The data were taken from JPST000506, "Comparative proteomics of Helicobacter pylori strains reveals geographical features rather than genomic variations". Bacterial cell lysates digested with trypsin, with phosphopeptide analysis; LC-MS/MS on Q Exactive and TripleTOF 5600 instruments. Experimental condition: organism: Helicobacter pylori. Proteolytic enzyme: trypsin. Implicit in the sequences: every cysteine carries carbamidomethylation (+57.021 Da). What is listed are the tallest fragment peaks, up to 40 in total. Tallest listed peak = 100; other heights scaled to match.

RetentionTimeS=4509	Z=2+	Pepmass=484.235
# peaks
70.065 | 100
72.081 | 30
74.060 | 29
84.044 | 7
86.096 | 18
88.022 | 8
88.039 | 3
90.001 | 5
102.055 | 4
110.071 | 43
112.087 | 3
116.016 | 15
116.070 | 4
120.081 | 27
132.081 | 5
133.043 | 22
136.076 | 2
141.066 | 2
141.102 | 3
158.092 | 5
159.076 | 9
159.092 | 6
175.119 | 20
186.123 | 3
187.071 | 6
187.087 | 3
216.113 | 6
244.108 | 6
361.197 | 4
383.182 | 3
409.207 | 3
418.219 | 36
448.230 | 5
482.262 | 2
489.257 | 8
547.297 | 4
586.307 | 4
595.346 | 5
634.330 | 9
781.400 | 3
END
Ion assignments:
72.081,imm V
88.039,a1
112.087,imm R-NH3
120.081,imm F
158.092,y1-NH3
159.076,a2
159.092,imm W
175.119,y1
187.071,b2
448.230,y3
547.297,y4
634.330,y5
781.400,y6
Peptide matches:
1) DAFSVWSR, very high, 98%
Mods: none; Formula: C44H62N12O13; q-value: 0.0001; Residues whose order the peaks leave open: D1-A2, W6-S7